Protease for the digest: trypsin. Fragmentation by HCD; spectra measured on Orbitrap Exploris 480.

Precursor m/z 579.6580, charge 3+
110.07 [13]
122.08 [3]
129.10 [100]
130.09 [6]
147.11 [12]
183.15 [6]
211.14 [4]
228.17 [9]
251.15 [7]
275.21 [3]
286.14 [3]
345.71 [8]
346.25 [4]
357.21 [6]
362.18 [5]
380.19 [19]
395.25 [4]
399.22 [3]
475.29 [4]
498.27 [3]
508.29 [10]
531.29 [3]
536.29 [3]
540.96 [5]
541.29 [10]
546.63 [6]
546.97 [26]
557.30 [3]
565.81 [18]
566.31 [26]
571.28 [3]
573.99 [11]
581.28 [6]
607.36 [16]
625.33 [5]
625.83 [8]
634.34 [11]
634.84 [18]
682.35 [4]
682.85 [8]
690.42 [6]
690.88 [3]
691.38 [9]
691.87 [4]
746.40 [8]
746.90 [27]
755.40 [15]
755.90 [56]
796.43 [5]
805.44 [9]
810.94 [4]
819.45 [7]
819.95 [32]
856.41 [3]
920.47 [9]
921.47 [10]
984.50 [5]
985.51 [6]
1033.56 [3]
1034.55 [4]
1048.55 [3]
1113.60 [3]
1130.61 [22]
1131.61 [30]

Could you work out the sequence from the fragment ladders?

Precursor at m/z 579.6580 and 3+, hence neutral mass 1735.952 Da.

We read the y series from the C-terminus, starting from water plus a proton (19.018):
y1 147.11: +128.09 = K
y2 275.21: +128.10 = K
y3 346.25: +71.04 = A
y4 475.29: +129.04 = E
y6 690.42: +215.13 = possibly K + S (order not shown)
y7 805.44: +115.02 = D
y8 920.47: +115.03 = D
y9 1033.56: +113.09 = L/I
y10 1130.61: +97.05 = P
The gap from the last y ion to the whole peptide (MH+) is 606.35, which corresponds to a gap (residues unknown)

We read the b series from the N-terminus, starting from a proton (1.007):
b2 228.17: +227.16 = possibly K + V (order not shown)
b3 357.21: +129.04 = E
b5 607.36: +250.15 = possibly H + L/I (order not shown)

The steps fix [227.16 Da]E[250.15 Da]PLDD[215.13 Da]EAKK, where a mass stands for residues that they leave open. Each L may be isoleucine.

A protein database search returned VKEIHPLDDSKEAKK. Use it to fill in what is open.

VK weighs 227.163, for the gap of 227.16.
IH weighs 250.143, for the gap of 250.15.
SK weighs 215.127, for the gap of 215.13.
Peptide mass: 1735.947 Da (calculated).

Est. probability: 0.99
Peak annotations: {"110.07": "immonium H", "129.10": "y1-H2O", "130.09": "y1-NH3", "147.11": "y1", "211.14": "b2-NH3", "228.17": "b2", "275.21": "y2", "345.71": "y6++", "346.25": "y3", "357.21": "b3", "362.18": "internal EIH-H2O", "380.19": "internal EIH", "475.29": "y4", "508.29": "internal KEIH", "546.63": "y14+++", "565.81": "y10++", "573.99": "precursor-NH3+++", "607.36": "b5", "625.33": "y11-H2O++", "634.34": "y11++", "690.42": "y6", "690.88": "y12++", "746.40": "y13-H2O++", "755.40": "y13++", "805.44": "y7", "810.94": "y14-NH3++", "819.45": "y14++", "920.47": "y8", "921.47": "y8 13C", "1033.56": "y9", "1034.55": "y9 13C", "1130.61": "y10", "1131.61": "y10 13C"}